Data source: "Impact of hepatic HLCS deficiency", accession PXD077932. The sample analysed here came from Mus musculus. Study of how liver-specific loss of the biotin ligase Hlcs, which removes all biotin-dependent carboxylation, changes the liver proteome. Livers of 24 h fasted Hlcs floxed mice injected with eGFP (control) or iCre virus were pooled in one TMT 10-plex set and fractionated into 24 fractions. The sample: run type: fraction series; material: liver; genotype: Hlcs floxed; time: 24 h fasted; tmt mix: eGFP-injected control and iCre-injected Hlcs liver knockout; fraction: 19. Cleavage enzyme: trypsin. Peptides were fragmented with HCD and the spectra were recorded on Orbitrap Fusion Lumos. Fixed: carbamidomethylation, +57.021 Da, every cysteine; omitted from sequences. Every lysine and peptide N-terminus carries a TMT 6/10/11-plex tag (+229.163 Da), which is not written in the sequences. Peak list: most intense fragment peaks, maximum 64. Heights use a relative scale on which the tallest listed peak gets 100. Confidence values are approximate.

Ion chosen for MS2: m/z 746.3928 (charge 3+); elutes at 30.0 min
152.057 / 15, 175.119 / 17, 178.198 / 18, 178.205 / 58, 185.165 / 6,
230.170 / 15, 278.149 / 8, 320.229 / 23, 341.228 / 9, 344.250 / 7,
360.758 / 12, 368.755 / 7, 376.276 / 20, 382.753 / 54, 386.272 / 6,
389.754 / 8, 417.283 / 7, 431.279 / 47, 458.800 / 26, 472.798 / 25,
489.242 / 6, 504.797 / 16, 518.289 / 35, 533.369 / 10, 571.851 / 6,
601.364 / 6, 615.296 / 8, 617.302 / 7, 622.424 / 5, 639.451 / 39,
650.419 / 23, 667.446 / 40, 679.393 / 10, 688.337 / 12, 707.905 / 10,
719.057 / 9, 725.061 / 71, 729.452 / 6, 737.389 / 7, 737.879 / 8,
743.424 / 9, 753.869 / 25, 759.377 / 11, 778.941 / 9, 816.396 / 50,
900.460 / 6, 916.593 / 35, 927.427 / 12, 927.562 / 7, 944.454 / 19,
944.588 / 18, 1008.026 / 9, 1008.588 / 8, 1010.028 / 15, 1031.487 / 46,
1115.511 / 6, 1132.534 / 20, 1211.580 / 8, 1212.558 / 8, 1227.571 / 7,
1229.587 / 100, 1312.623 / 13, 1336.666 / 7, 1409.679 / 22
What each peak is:
175.119 y1
489.242 y4
617.302 y5
688.337 y6
759.377 y7
816.396 y8
944.454 y9
1031.487 y10
1132.534 y11
1229.587 y12
615.296 y12(2+)
386.272 b1
667.446 b4
382.753 b5(2+)
431.279 b6(2+)
1008.588 b7
504.797 b7(2+)
927.427 y9-NH3
1115.511 y11-NH3
1211.580 y12-H2O
1212.558 y12-NH3
1312.623 y13-CH4SO
1409.679 y14-CH4SO
650.419 b4-NH3
944.588 b7-CH4SO
639.451 a4
725.061 prec-CH4SO(3+)
230.170 cleaved tag
Suggested sequence: RAPLPPM[Oxidation]PTSQGAAQGQER - 0.99
PTMs: oxidation on M7 | Calculated mass: 2236.1585 Da | Precursor mass error: -0.9 ppm | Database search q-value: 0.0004 | Source protein: Cordon-bleu protein-like 1 (Cobll1, Q3UMF0) | Protein positions: 338-356 | Measured neutral mass: 2236.157 Da | Stretches of unproven order: A2-L4, G16-E18